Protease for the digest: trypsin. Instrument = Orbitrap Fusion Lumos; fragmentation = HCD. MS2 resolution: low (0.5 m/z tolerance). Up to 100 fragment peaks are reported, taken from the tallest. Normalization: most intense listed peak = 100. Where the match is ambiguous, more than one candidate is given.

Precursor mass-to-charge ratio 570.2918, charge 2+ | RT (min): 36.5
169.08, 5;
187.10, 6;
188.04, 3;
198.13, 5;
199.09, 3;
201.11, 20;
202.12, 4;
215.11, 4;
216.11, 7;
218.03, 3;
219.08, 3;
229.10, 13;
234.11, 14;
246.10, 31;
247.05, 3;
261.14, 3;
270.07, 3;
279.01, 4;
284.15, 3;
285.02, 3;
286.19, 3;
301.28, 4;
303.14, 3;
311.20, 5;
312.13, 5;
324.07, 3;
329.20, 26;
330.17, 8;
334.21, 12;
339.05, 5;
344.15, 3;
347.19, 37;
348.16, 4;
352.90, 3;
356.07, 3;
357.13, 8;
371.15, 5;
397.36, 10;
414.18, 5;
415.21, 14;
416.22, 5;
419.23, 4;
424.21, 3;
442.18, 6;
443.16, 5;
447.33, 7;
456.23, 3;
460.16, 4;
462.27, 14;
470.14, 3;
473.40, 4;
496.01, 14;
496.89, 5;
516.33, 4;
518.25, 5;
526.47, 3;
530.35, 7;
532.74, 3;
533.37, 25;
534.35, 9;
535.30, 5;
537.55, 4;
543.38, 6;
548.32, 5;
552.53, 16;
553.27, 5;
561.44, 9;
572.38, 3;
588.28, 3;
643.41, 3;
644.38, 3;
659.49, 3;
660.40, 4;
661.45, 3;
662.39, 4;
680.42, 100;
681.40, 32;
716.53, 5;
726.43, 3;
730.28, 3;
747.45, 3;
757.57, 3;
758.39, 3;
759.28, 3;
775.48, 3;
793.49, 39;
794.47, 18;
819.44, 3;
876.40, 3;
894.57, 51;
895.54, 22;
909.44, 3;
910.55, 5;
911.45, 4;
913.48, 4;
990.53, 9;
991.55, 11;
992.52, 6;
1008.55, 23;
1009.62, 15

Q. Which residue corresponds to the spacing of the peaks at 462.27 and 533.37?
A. The step is 71.10; alanine (A) has residue mass 71.04 and matches it.

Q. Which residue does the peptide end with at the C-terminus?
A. Lysine (K)

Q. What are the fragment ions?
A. 229.10: b2-NH3 | 234.11: y2 | 246.10: b2 | 329.20: b3-H2O | 347.19: b3 or y3 | 397.36: y7++ | 442.18: b4-H2O | 462.27: y4 | 496.01: y9-H2O++ | 516.33: y5-NH3 | 533.37: y5 | 534.35: y5 isotope | 561.44: precursor-H2O++ | 660.40: b6-H2O | 662.39: y6-H2O | 680.42: y6 | 681.40: y6 isotope | 793.49: y7 | 794.47: y7 isotope | 894.57: y8 | 895.54: y8 isotope | 990.53: y9-H2O | 991.55: y9-NH3 | 992.52: y9-NH3 isotope | 1008.55: y9 | 1009.62: y9 isotope

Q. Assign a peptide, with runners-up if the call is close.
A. MNTIFADLSK
P(correct): 99%
Also possible: n/a

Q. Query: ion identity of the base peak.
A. That peak, m/z 680.42, is y6: the last 6 residues (FADLSK), charge 1+.

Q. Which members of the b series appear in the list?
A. b2.

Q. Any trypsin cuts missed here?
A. No, none.